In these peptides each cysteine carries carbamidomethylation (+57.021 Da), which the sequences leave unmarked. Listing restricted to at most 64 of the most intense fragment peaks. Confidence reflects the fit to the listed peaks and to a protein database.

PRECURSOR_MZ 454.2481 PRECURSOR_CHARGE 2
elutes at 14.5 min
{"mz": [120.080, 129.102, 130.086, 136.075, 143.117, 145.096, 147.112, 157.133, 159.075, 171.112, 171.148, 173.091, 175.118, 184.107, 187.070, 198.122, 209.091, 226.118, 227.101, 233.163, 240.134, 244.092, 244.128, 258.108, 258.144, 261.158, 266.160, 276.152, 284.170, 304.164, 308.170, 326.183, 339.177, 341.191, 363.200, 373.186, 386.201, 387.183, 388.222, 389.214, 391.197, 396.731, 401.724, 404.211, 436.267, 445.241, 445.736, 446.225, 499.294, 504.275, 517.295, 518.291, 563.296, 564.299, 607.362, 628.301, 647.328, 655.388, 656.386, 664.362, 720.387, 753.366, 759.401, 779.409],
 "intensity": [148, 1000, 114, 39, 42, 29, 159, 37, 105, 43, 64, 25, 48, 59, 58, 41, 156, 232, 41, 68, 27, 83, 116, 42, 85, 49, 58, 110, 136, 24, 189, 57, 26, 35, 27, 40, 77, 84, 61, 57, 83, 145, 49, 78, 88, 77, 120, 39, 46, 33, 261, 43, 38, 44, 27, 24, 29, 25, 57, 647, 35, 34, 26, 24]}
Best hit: DKFLQEK
How sure: near certain
Also possible: -
PTMs: none | Monoisotopic mass: 906.4811 Da | Source protein: Lupus La protein (ssb-1, O01806) | Protein positions: 32-38 | Measured neutral mass: 906.482 Da | Stretches of unproven order: none
What each peak is: 120.080 imm(F) | 129.102 y1-H2O | 130.086 y1-NH3 | 147.112 y1 | 226.118 b2-H2O | 227.101 b2-NH3 | 233.163 int(FL-CO) | 244.128 b2 | 258.108 int(QE) | 258.144 y2-H2O | 261.158 int(FL) | 276.152 y2 | 363.200 a3 | 373.186 b3-H2O | 386.201 y3-H2O | 387.183 y3-NH3 | 388.222 y6-NH3^2 | 389.214 int(FLQ) | 391.197 b3 | 396.731 y6^2 | 404.211 y3 | 445.241 precursor-H2O^2 | 445.736 precursor-NH3^2 | 504.275 b4 | 517.295 y4 | 664.362 y5

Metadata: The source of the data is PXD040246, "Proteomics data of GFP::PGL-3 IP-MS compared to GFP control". Source species: Caenorhabditis elegans. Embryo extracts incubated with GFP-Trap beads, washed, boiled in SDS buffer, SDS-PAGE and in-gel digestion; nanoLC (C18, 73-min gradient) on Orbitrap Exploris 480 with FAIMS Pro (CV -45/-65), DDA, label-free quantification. Sample conditions: material: embryos; treatment: heat stress (26 °C); extract: GFP-Trap immunoprecipitation. Protein cleavage by trypsin. Acquisition: HCD on Orbitrap Exploris 480.